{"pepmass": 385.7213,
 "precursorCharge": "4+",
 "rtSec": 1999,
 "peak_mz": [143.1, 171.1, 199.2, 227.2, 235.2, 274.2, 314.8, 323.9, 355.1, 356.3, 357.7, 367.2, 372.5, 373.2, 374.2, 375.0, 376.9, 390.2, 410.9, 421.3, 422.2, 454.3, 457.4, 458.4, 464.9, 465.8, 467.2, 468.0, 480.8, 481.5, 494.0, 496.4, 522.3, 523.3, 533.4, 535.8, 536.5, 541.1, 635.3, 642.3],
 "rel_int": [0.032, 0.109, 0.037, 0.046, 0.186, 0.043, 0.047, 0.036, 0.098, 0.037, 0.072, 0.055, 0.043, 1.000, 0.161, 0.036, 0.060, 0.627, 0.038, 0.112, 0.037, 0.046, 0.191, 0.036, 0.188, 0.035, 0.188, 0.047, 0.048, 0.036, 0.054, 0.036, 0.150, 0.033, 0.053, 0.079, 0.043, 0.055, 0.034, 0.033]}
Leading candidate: VASDPHLGKLTFVR
Certainty: 99%
Mods: none; Molecular formula: C70H114N20O19; Calculated mass: 1538.8569 Da; Error: -0.5 ppm; Intensity explained: 66%; Cleavages seen: 8 of 13; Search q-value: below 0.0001; From protein: Elongation factor G (fusA, A0A9X5LUN3); Location: 318-331; Taxon: Cutibacterium granulosum; Precursor neutral mass: 1538.856 Da
Matched peaks: 274.2 (y2), 421.3 (y3), 522.3 (y4), 635.3 (y5), 410.9 (y7²⁺), 467.2 (y8²⁺), 390.2 (y10³⁺), 457.4 (y12³⁺), 171.1 (b2), 373.2 (b4), 355.1 (b4-H2O), 143.1 (a2), 374.2 (b4+i), 422.2 (y3+i), 523.3 (y4+i)

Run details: The sample was taken from Cutibacterium granulosum DSM 20700. Protein digestion was performed with trypsin. The spectra come from Orbitrap Fusion Lumos, and fragmentation was by CID. Fragments were measured at unit resolution, so match them within 0.5 m/z.